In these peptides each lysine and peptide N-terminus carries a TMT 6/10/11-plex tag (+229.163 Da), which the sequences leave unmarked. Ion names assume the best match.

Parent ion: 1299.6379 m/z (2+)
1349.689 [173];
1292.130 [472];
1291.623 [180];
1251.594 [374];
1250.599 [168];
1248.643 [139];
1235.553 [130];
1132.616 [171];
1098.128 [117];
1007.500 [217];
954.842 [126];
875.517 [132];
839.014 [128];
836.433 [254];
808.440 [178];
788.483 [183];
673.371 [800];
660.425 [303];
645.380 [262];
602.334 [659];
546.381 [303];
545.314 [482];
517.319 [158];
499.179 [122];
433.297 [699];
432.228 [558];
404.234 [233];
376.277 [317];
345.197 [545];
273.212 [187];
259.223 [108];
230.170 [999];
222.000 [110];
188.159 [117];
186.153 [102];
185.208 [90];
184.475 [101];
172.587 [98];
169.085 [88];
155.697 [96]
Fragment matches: 376.277 (y1); 433.297 (y2); 546.381 (y3); 660.425 (y4); 788.483 (y5); 875.517 (y6); 1132.616 (y8); 345.197 (b1); 432.228 (b2); 545.314 (b3); 602.334 (b4); 673.371 (b5); 836.433 (b6); 1007.500 (b8); 404.234 (a2); 517.319 (a3); 645.380 (a5); 808.440 (a6); 230.170 (cleaved tag)
Candidates:
#1 DSLGAYGNQDTDEQSQNLGK (prob. 99%)
Molecular formula: C102[13C]8H174N28[15N]2O42; Explained intensity: 70%; Bonds covered: 14 of 19; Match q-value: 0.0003; Precursor neutral mass: 2597.261 Da; Order not shown by the fragments: G7-N8, Q9-D12, E13-Q14

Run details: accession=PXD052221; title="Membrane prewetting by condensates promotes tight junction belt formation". Source species: Canis lupus familiaris. Sample conditions: strain: MDCK-II. Peptides were produced with trypsin as the protease. Instrument | Orbitrap Fusion Lumos.